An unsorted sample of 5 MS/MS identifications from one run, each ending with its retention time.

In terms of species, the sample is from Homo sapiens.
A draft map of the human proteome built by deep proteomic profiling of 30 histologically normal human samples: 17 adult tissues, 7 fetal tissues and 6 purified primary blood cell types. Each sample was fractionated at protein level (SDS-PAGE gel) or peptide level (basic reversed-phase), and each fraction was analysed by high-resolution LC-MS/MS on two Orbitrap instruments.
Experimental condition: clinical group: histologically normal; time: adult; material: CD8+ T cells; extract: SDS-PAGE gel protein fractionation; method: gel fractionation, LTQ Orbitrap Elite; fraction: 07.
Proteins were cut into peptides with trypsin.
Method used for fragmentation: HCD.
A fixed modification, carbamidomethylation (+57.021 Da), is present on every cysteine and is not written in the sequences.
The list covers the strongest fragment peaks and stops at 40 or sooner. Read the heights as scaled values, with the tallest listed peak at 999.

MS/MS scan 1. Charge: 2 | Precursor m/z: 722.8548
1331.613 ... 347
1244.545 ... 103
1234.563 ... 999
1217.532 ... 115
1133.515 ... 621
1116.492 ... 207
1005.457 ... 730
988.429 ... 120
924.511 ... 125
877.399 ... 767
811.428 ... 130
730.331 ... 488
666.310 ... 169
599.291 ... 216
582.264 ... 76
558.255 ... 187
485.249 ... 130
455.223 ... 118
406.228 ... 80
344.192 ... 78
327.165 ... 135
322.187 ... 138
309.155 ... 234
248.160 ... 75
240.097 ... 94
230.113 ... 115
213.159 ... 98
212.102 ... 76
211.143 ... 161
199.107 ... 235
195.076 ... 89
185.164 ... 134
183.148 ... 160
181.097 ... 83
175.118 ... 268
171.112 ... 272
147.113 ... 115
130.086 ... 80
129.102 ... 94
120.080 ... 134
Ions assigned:
  175.118 y1+
  322.187 y2+
  485.249 y3+
  599.291 y4+
  730.331 y5+
  877.399 y6+
  1005.457 y7+
  1133.515 y8+
  1234.563 y9+
  1331.613 y10+
  666.310 y10++
  211.143 b2+
  582.264 y4-NH3+
  988.429 y7-NH3+
  1116.492 y8-NH3+
  1217.532 y9-NH3+
  183.148 a2+
  171.112 internal PT-CO
  181.097 internal PT-H2O
  199.107 internal PT
  212.102 internal TQ-H2O
  230.113 internal TQ
  309.155 internal PTQ-H2O
  327.165 internal PTQ
  455.223 internal PTQQ
  120.080 imm F
Best candidate: IPTQQFMNYFR 99%
RT (min): 80.5

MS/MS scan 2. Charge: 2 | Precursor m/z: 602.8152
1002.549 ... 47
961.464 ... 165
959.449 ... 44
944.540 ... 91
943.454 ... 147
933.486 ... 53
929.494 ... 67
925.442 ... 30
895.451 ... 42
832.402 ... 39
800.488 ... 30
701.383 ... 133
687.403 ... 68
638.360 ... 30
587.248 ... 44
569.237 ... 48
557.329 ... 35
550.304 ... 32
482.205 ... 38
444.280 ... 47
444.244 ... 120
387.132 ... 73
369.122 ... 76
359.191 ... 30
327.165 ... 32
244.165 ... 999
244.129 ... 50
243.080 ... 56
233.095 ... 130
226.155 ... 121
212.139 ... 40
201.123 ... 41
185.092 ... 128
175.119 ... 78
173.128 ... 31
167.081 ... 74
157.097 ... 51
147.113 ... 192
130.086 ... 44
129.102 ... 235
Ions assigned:
  147.113 y1+
  244.165 y2+
  359.191 y3+
  687.403 y6+
  800.488 y7+
  944.540 y9+
  961.464 b9+
  129.102 y1-H2O+
  130.086 y1-NH3+
  226.155 y2-H2O+
  243.080 b2-H2O+
  387.132 b4-H2O+
  587.248 b6-H2O+
  943.454 b9-H2O+
  233.095 a2+
  173.128 internal SL-CO
  201.123 internal SL
  244.129 internal KD
  444.244 internal SIKD
Best candidate: EMGSLSIKDPK 99%
RT (min): 40.4

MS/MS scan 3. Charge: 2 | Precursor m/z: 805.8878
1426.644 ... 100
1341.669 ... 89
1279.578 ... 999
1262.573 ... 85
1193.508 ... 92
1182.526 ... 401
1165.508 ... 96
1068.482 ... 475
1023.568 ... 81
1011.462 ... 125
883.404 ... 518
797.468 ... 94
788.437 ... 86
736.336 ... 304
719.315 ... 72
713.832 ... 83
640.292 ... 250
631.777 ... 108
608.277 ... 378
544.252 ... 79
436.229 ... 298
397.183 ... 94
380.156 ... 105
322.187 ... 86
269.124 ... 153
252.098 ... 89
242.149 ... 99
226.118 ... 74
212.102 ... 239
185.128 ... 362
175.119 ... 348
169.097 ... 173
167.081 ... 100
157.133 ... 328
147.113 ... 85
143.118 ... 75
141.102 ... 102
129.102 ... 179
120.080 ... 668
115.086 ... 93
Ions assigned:
  175.119 y1+
  322.187 y2+
  436.229 y3+
  608.277 y5+
  736.336 y6+
  883.404 y7+
  1011.462 y8+
  1068.482 y9+
  1182.526 y10+
  1279.578 y11+
  640.292 y11++
  1426.644 y12+
  713.832 y12++
  185.128 b2+
  719.315 y6-NH3+
  1165.508 y10-NH3+
  631.777 y11-NH3++
  157.133 a2+
  212.102 internal PN
  269.124 internal PNG
  397.183 internal PNGQ
  544.252 internal PNGQF
  120.080 imm F
Best candidate: AIFPNGQFQGDNFR 99%
RT (min): 67.0

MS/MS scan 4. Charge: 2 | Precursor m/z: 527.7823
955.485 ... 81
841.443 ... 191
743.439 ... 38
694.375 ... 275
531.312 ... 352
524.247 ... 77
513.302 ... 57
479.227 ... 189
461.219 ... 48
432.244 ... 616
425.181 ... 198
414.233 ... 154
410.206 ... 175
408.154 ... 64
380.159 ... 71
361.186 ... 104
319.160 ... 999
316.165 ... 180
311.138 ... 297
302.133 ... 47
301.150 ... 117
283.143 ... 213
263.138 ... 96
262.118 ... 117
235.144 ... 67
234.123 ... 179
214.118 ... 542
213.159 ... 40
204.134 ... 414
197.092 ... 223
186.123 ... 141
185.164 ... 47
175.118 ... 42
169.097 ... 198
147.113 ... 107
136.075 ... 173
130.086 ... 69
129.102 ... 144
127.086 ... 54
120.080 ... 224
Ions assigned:
  147.113 y1+
  204.134 y2+
  319.160 y3+
  432.244 y4+
  531.312 y5+
  694.375 y6+
  841.443 y7+
  955.485 y8+
  214.118 b2+
  361.186 b3+
  524.247 b4+
  129.102 y1-H2O+
  130.086 y1-NH3+
  301.150 y3-H2O+
  302.133 y3-NH3+
  414.233 y4-H2O+
  197.092 b2-NH3+
  186.123 a2+
  185.164 internal VI-CO
  213.159 internal VI
  234.123 internal NF-CO
  235.144 internal YV-CO
  262.118 internal NF
  263.138 internal YV
  283.143 internal FY-CO
  311.138 internal FY
  410.206 internal FYV
  425.181 internal NFY
  120.080 imm F
  136.075 imm Y
Best candidate: VNFYVIN[+0.9840]GK 99%
RT (min): 61.6

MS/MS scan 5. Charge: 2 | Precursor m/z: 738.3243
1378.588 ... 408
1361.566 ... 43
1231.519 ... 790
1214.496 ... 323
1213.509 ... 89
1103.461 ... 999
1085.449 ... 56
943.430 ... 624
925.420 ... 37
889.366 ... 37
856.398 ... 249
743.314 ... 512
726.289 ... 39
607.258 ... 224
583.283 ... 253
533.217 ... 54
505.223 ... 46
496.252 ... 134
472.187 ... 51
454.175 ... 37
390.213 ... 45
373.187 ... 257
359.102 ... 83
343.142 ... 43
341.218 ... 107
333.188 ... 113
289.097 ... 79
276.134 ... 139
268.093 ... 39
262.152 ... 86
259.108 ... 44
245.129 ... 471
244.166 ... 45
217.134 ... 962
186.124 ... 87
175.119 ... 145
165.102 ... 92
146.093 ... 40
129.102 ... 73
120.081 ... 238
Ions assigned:
  175.119 y1+
  262.152 y2+
  333.188 y3+
  496.252 y4+
  583.283 y5+
  743.314 y6+
  856.398 y7+
  943.430 y8+
  1103.461 y9+
  1231.519 y10+
  1378.588 y11+
  245.129 b2+
  373.187 b3+
  533.217 b4+
  1214.496 b10+
  726.289 y6-NH3+
  925.420 y8-H2O+
  1085.449 y9-H2O+
  1213.509 y10-H2O+
  607.258 y10-H2O++
  1361.566 y11-NH3+
  217.134 a2+
  505.223 a4+
  276.134 internal FQ
  289.097 internal QC
  120.081 imm F
Best candidate: PFQCSLCSYASR 99%
RT (min): 54.3